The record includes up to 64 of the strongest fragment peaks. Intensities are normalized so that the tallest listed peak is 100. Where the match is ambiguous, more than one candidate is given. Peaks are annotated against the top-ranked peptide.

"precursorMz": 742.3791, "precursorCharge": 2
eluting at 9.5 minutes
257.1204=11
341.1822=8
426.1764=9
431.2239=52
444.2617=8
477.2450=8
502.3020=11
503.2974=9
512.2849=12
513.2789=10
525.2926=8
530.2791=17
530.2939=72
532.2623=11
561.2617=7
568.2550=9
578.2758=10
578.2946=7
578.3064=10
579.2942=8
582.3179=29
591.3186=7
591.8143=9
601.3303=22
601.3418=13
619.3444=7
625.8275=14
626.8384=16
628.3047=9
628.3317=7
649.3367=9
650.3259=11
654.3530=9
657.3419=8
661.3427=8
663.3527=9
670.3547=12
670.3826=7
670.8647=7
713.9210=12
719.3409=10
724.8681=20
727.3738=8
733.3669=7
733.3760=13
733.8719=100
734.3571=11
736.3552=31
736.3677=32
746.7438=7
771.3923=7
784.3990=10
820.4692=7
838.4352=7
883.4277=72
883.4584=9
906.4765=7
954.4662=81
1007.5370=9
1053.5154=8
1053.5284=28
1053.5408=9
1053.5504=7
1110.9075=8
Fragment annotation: 477.25 y4 | 578.29 y5 +T | 649.34 y6 +A | 736.36 y7 +S | 883.43 y8 +F | 954.47 y9 +A | 1053.53 y10 +V | 591.32 y11 2+ +K | 626.84 y12 2+ +A | 670.35 y13 2+ +S | 431.22 b5 | 530.29 b6 +V | 601.33 b7 +A | 906.48 b10 +FSA | 582.32 b12 2+ +TR | 625.83 b13 2+ +S | 561.26 y5-NH3 | 719.34 y7-NH3 | 661.34 y13-H2O 2+ | 512.28 b6-H2O | 502.30 a6 | 733.38 p-H2O 2+ | 733.87 p-NH3 2+
Interpretation: SGSAKVAFSATRSTN [secure]
Modified residues: none
Formula: C61H102N20O23
Error: +0.7 ppm
Bond coverage: 12 of 14
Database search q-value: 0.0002
Protein match: Cerebellin-2 (Cbln2, Q8BGU2)
Protein positions: 88-102
Residues whose order the peaks leave open: S1-G2, T14-N15

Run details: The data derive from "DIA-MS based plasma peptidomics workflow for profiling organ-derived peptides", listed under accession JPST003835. The sample analysed here came from Mus musculus. Recorded for this sample: material: cerebellum; extract: endogenous peptide extract. The workflow contained no protease digestion step. The data come from timsTOF HT.